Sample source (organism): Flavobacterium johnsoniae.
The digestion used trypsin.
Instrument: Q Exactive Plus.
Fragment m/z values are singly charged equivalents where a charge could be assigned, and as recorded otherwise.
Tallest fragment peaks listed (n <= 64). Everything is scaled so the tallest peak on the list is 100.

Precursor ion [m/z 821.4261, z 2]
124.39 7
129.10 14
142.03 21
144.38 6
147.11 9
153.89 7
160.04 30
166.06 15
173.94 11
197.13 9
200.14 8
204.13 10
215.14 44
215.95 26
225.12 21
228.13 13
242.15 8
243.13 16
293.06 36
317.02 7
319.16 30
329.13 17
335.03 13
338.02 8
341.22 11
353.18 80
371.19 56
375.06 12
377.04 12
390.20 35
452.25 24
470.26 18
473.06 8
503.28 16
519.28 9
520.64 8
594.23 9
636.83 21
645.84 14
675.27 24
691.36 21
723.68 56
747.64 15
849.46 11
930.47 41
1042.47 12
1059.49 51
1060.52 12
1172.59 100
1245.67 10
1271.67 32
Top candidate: EIQVIENNQALAD(+57.02)K
P(correct): 75%
Precursor neutral mass: 1640.838 Da
Peak labels:
124.39 7 n/a
129.10 14 y1-H2O
142.03 21 n/a
144.38 6 n/a
147.11 9 y1
153.89 7 n/a
160.04 30 n/a
166.06 15 n/a
173.94 11 n/a
197.13 9 n/a
200.14 8 internal QV-CO
204.13 10 n/a
215.14 44 a2
215.95 26 n/a
225.12 21 b2-H2O
228.13 13 internal QV
242.15 8 internal IQ
243.13 16 b2
293.06 36 n/a
317.02 7 n/a
319.16 30 y2
329.13 17 n/a
335.03 13 n/a
338.02 8 n/a
341.22 11 internal IQV
353.18 80 b3-H2O
371.19 56 b3
375.06 12 n/a
377.04 12 n/a
390.20 35 y3
452.25 24 b4-H2O
470.26 18 b4
473.06 8 n/a
503.28 16 y4
519.28 9 n/a
520.64 8 n/a
594.23 9 n/a
636.83 21 n/a
645.84 14 n/a
675.27 24 n/a
691.36 21 y12-H2O++
723.68 56 n/a
747.64 15 n/a
849.46 11 n/a
930.47 41 y8
1042.47 12 y9-NH3
1059.49 51 y9
1060.52 12 n/a
1172.59 100 y10
1245.67 10 n/a
1271.67 32 y11